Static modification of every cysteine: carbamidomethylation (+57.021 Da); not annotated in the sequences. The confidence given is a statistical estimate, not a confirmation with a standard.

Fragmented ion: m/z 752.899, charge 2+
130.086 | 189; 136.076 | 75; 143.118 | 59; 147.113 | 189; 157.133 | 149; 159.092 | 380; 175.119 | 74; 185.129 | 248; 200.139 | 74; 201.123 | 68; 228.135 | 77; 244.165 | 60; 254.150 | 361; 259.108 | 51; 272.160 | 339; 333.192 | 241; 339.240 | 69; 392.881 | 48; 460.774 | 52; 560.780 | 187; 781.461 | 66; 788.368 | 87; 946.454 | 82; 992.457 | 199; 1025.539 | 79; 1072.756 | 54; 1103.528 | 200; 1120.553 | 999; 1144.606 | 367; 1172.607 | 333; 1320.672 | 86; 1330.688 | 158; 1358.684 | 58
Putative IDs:
#1 LASIPGRNESFWK, 0.99
Calculated mass: 1503.7834 Da
Share of listed intensity explained: 81%
Precursor neutral mass: 1503.783 Da
Order not shown by the fragments: L1-A2, P5-S10
Labelled peaks: 1120.553 (y9) | 159.092 (Imm-W) | 1144.606 (a11) | 254.150 (b3-H2O) | 272.160 (b3) | 1172.607 (b11) | 185.129 (b2) | 333.192 (y2) | 1103.528 (y9-NH3) | 130.086 (y1-NH3) | 147.113 (y1) | 560.780 (y9^2) | 1330.688 (a12) | 157.133 (a2) | 1320.672 (y11) | 1025.539 (b10) | 201.123 (int(SI)) | 244.165 (a3) | 1358.684 (b12)

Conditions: Organism(s): Cajanus cajan. Experimental condition: material: leaf. The proteins were cleaved with trypsin. Recorded on Q Exactive HF.